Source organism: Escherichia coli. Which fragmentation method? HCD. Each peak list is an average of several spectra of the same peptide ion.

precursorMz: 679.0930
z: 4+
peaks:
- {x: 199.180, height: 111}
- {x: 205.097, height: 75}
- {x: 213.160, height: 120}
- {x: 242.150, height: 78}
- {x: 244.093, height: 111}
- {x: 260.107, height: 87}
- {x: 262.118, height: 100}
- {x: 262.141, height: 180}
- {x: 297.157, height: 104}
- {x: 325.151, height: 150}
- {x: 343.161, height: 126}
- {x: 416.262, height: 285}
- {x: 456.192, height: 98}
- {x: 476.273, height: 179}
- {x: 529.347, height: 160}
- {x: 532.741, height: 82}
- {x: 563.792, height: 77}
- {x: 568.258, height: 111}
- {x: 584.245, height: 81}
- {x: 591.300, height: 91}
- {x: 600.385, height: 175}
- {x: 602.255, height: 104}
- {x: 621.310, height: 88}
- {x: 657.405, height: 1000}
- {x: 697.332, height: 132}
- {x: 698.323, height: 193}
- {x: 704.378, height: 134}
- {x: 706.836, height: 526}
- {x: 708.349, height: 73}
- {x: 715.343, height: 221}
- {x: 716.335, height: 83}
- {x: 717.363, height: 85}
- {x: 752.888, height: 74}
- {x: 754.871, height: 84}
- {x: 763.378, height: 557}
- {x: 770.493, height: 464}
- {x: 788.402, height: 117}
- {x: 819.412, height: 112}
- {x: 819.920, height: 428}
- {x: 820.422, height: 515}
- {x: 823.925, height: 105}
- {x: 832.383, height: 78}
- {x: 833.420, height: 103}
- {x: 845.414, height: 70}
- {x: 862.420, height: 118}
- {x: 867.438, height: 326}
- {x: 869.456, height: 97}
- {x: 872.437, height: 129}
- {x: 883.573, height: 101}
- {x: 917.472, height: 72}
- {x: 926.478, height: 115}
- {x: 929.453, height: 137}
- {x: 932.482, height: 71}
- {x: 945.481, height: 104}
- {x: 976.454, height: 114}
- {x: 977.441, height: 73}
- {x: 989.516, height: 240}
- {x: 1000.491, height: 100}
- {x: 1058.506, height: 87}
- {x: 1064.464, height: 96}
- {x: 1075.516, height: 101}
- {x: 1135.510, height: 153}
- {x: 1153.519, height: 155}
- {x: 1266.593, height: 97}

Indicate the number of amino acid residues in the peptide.
Length: 24 residues.

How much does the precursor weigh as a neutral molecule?
2712.343 Da, found by subtracting 1.00728 from the m/z and multiplying the difference by 4.

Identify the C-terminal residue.
The residue is lysine (K).

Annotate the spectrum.
262.141: y2; 476.273: y4; 591.300: y5; 704.378: y6; 819.412: y7; 932.482: y8; 989.516: y9; 563.792: y10++; 706.836: y13++; 763.378: y14++; 819.920: y15++; 869.456: y16++; 926.478: y17++; 244.093: b2; 343.161: b3; 602.255: b5; 715.343: b6; 862.420: b7; 976.454: b8; 1075.516: b9; 754.871: y14-NH3++; 917.472: y17-H2O++; 325.151: b3-H2O; 456.192: b4-H2O; 584.245: b5-H2O; 697.332: b6-H2O; 698.323: b6-NH3; 1058.506: b9-NH3; 213.160: internal VL; 242.150: internal QL; 260.107: internal MQ; 262.118: internal FN; 716.335: b6 M+1; 820.422: y15++ M+1; 977.441: b8 M+1

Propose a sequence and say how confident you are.
ENVMQLFNVLLGDNHGLDIDTLDK
ID confidence: very high

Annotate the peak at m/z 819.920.
Identity of m/z 819.920: y15++ - the last 15 residues (LLGDNHGLDIDTLDK), charge 2+.

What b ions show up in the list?
b2, b3, b5, b6, b7, b8 and b9.